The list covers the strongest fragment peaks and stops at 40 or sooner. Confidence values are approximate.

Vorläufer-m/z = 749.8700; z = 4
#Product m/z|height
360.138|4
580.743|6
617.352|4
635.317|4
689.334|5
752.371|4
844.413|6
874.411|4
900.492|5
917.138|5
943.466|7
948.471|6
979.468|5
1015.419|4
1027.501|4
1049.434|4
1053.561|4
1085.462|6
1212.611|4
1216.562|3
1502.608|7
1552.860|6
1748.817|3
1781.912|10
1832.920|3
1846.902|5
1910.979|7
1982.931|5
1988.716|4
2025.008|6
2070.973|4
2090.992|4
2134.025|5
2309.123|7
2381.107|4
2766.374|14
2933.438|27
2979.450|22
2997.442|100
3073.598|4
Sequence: TEELNKEVASNTEM[Oxidation]IQTSKTEITDLR
Chance of being right: 0.90
Formula: C123H210N34O50S
Explained intensity: 18%
Cleavages seen: 8 of 25
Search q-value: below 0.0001
Protein: Keratin, type I cytoskeletal 15 (KRT15, P19012)
Precursor neutral mass: 2995.451 Da
Order taken from the database: T1-E2, L4-E7, T12-E21, I22-R26
Ions assigned:
y5	617.352
y15	1781.912
y16(2+) +N	948.471
y17 +S	1982.931
y18(2+) +A	1027.501
y24	2766.374
b3 +TEE	360.138
b7	844.413
b8 +V	943.466

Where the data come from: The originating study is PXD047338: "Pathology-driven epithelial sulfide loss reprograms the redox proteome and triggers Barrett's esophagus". Taxonomy: Homo sapiens. Protein cleavage by trypsin. The measurements were made on timsTOF Pro 2.